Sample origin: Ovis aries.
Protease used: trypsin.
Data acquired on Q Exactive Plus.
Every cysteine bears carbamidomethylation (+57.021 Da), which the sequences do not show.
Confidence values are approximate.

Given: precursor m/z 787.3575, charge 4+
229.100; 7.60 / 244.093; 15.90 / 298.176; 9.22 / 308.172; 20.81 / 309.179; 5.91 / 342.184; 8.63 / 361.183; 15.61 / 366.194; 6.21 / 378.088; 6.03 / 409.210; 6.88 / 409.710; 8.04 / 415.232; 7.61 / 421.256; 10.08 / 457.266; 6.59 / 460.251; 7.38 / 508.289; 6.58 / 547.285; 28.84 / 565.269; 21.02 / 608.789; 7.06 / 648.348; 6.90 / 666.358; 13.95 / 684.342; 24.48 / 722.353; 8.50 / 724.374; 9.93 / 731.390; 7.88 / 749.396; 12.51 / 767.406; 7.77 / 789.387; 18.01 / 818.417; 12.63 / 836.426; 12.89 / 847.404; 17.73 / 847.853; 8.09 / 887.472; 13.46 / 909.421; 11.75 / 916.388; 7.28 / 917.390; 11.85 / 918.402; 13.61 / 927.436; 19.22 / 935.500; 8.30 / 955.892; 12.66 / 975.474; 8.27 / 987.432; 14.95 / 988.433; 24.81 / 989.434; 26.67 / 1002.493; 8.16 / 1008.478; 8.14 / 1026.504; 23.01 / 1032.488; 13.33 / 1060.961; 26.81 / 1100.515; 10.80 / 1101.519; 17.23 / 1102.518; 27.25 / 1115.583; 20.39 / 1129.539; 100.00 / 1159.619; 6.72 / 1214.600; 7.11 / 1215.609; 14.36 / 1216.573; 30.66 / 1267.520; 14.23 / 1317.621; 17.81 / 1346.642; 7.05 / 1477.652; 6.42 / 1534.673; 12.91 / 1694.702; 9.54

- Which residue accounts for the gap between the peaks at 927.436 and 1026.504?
  The gap amounts to 99.068; the matching residue is valine (V) at residue mass 99.068.

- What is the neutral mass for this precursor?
  3145.401 Da, the result of (m/z minus 1.00728) times 4.

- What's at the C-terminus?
  Arginine, R.

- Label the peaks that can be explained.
  361.183 y3 +GER; 460.251 y4 +V; 547.285 y5 +S; 684.342 y6 +H; 847.404 y7 +Y; 1032.488 y10 +GGA; 1129.539 y11 +P; 565.269 y11²⁺; 1216.573 y12 +S; 608.789 y12²⁺; 1317.621 y13 +T; 1477.652 y14 +C; 1534.673 y15 +G; 1694.702 y16 +C; 847.853 y16²⁺; 955.892 y18²⁺ +SE; 1060.961 y20²⁺ +PL; 308.172 b3 +GHI; 421.256 b4 +L; 508.289 b5 +S; 666.358 b7 +GT; 767.406 b8 +T; 927.436 b9 +C; 1026.504 b10 +V; 648.348 b7-H2O; 749.396 b8-H2O; 909.421 b9-H2O; 298.176 internal PLS; 378.088 internal CGC

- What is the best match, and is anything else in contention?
  GHILSGTTCVPLSECGCTSPGGAYHSVGER 0.99

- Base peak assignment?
  The peak at m/z 1129.539 is y11: the last 11 residues (PGGAYHSVGER), charge 1+.

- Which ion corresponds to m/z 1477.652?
  Ion y14 is the peak at m/z 1477.652: the last 14 residues (CTSPGGAYHSVGER), charge 1+.

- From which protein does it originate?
  Zonadhesin (ZAN, A0AC11E957), residues 1948 to 1977.